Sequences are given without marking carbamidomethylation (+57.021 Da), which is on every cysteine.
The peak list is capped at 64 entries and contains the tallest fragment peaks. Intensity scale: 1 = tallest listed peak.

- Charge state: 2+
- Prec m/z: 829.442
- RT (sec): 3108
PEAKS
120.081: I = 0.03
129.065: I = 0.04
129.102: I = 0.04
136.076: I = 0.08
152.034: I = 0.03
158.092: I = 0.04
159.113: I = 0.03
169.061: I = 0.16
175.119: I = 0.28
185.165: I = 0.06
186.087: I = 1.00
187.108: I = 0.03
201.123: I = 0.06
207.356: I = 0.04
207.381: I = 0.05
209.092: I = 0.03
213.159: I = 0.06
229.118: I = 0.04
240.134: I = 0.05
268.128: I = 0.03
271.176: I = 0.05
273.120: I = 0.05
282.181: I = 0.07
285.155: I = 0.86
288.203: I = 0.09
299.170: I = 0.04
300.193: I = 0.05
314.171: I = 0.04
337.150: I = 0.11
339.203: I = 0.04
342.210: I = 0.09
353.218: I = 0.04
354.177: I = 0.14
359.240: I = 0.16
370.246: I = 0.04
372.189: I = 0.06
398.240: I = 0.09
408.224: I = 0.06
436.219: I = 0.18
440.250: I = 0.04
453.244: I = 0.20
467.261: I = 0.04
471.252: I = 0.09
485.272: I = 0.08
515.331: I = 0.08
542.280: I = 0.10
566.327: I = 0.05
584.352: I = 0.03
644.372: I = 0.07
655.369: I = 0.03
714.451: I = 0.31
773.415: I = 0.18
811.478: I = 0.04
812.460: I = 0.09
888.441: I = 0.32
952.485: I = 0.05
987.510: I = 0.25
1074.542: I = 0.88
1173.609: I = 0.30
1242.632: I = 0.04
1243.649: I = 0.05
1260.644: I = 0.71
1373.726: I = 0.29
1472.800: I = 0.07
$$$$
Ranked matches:
- GQVLSVSVDEENIIR, 0.99
PTMs: none | Calculated monoisotopic mass: 1656.8683 Da | Share of listed intensity explained: 72% | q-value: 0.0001 | Protein: Clathrin heavy chain (PSYICH_LOCUS11920, A0A9P0GDL2) | Protein's organism: Psylliodes chrysocephalus | Observed mass: 1656.869 Da
What each peak is: 175.119 [y1] | 288.203 [y2] | 515.331 [y4] | 644.372 [y5] | 773.415 [y6] | 888.441 [y7] | 987.510 [y8] | 1074.542 [y9] | 1173.609 [y10] | 1260.644 [y11] | 1373.726 [y12] | 1472.800 [y13] | 186.087 [b2] | 285.155 [b3] | 398.240 [b4] | 485.272 [b5] | 271.176 [y2-NH3] | 1242.632 [y11-H2O] | 169.061 [b2-NH3] | 268.128 [b3-NH3] | 467.261 [b5-H2O] | 566.327 [b6-H2O] | 158.092 [a2] | 370.246 [a4] | 159.113 [int SV-CO] | 185.165 [int VL-CO] | 187.108 [int SV] | 201.123 [int LS] | 213.159 [int VL] | 282.181 [int VLS-H2O] | 300.193 [int VLS]

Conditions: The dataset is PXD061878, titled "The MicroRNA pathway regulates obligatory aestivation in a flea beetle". Biological source: Psylliodes chrysocephalus. Sample details: material: whole body, adult females (pool of 4). Digestion enzyme: trypsin. The spectra come from Q Exactive, and fragmentation was by HCD.